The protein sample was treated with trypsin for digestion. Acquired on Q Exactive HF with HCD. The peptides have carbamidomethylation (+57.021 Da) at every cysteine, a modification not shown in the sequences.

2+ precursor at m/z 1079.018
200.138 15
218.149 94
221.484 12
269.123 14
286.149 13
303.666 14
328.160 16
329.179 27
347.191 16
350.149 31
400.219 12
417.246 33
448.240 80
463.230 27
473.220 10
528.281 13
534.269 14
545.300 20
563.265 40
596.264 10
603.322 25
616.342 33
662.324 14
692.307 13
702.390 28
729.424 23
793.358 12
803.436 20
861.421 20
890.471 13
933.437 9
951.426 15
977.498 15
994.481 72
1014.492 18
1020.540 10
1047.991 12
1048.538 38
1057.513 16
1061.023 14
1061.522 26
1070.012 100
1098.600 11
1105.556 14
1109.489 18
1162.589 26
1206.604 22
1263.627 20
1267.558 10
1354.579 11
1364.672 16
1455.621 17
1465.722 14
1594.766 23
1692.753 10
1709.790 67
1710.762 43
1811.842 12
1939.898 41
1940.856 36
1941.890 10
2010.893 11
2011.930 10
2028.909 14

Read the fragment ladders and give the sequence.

Taking the precursor at m/z 1079.018 with its charge of 2+, we get a neutral mass of 2156.021 Da.

y ions in order from the C-terminus, measured from water plus a proton (19.018):
y2 218.149: +199.131 = possibly A + K (order not shown)
y3 347.191: +129.042 = E
y4 448.240: +101.049 = T
y5 563.265: +115.025 = D
y6 692.307: +129.042 = E
y7 793.358: +101.051 = T
y9 951.426: +158.068 = possibly A + S, or G + T (order not shown)
y11 1109.489: +158.063 = possibly A + S, or G + T (order not shown)
y13 1267.558: +158.069 = possibly A + S, or G + T (order not shown)
y14 1354.579: +87.021 = S
Last y -> MH+ (whole peptide): 802.45 = residues not identified by this step

b series, read from the N-terminus, starting from a proton (1.007):
b2 286.149: +285.142 = possibly E + R, or V + W (order not shown)
b 603.322: +317.173 = residues not identified by this step
b 702.390: +99.068 = V
b 803.436: +101.046 = T
b 890.471: +87.035 = S
b 977.498: +87.027 = S
b 1048.538: +71.040 = A
b 1105.556: +57.018 = G
b 1206.604: +101.048 = T
b 1263.627: +57.023 = G
b 1364.672: +101.045 = T
b 1465.722: +101.050 = T
b 1594.766: +129.044 = E
b 1709.790: +115.024 = D

Together the steps give <gap 285.142><gap 317.173>VTSSAGTGTTEDTE<gap 199.131>, with each open stretch written as its mass.

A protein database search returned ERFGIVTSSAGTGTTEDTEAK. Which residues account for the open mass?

ER weighs 285.144, for the gap of 285.142.
FGI weighs 317.174, for the gap of 317.173.
AK weighs 199.132, for the gap of 199.131.
Whole peptide: calculated 2156.023 Da, measured 2156.021.

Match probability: 99%
Labelled peaks:
200.14 → y2-H2O
218.15 → y2
269.12 → b2-NH3
286.15 → b2
329.18 → y3-H2O
347.19 → y3
417.25 → FGIV internal
448.24 → y4
563.27 → y5
603.32 → b5
692.31 → y6
702.39 → b6
793.36 → y7
803.44 → b7
890.47 → b8
951.43 → y9
977.50 → b9
1014.49 → y20 2+
1020.54 → a10
1048.54 → b10
1070.01 → precursor-H2O 2+
1105.56 → b11
1109.49 → y11
1206.60 → b12
1263.63 → b13
1267.56 → y13
1354.58 → y14
1364.67 → b14
1465.72 → b15
1594.77 → b16
1692.75 → b17-NH3
1709.79 → b17